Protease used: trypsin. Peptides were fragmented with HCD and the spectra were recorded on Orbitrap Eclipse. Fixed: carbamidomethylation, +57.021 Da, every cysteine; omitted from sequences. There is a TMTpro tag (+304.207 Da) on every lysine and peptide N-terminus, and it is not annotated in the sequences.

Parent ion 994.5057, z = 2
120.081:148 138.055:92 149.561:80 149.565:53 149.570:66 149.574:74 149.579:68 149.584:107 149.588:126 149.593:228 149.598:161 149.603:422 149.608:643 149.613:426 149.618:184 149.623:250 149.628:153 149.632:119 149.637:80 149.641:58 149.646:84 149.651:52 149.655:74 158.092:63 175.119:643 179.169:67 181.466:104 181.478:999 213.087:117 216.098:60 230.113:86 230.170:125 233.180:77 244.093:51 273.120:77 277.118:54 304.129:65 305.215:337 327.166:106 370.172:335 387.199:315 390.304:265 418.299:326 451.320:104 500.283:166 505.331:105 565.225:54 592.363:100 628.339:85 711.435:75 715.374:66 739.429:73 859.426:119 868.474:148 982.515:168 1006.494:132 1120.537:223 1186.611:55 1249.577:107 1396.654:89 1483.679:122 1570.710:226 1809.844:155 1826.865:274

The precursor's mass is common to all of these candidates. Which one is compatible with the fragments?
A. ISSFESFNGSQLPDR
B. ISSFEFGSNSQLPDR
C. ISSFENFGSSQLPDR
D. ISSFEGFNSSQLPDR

C - ISSFENFGSSQLPDR. Matching b and y ions: 15 for A, 15 for B, 19 for C and 16 for D.

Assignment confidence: 0.99
Assigned peaks:
- imm F, 120.081
- y1-NH3, 158.092
- y1, 175.119
- y2-NH3, 273.120
- intact tag, 305.215
- y3-NH3, 370.172
- y3, 387.199
- a1, 390.304
- b1, 418.299
- y4, 500.283
- b2, 505.331
- b3, 592.363
- y5, 628.339
- a4, 711.435
- y6, 715.374
- b4, 739.429
- y8, 859.426
- b5, 868.474
- b6, 982.515
- y9, 1006.494
- y10, 1120.537
- b8, 1186.611
- y11, 1249.577
- y12, 1396.654
- y13, 1483.679
- y14, 1570.710